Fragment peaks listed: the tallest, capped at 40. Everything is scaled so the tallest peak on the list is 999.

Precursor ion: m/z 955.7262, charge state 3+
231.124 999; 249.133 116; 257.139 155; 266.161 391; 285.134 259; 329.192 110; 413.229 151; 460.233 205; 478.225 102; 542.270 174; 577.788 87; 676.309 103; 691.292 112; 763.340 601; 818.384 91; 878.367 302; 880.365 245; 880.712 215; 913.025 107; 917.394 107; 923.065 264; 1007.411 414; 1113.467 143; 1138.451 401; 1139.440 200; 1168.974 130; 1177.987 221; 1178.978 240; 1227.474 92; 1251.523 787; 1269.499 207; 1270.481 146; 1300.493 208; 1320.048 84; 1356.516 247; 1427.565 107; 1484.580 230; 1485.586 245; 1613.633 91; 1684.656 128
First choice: KHFESTGRAS(+79.97)AEGASMMEDSSEMGPR
Match probability: 0.45
Could also be: KHFES(+79.97)TGRASAEGASMMEDSSEMGPR, 0.30; KHFEST(+79.97)GRASAEGASMMEDSSEMGPR, 0.25
Too few site-determining ions to place the modification firmly.
Measured neutral mass: 2864.157 Da
Annotated peaks for the leading candidate:
b2-NH3	249.133
int(HF-CO)	257.139
b2	266.161
int(HF)	285.134
y3	329.192
b3	413.229
y4	460.233
b4	542.270
b11-H3PO4++	577.788
y6	676.309
b12++	691.292
y7	763.340
y8	878.367
y25+++	913.025
precursor-H3PO4+++	923.065
y9	1007.411
y22-H3PO4++	1113.467
y10	1138.451
y10 M+1	1139.440
y23-H3PO4++	1177.987
y11	1269.499
y24++	1300.493
y25-H3PO4++	1320.048
y12	1356.516
y13	1427.565
y14	1484.580
y14 M+1	1485.586
y15	1613.633
y16	1684.656

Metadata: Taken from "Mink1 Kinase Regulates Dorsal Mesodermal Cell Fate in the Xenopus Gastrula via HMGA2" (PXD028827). The analysed material came from Xenopus tropicalis. Note that the instrument was LTQ Orbitrap Elite.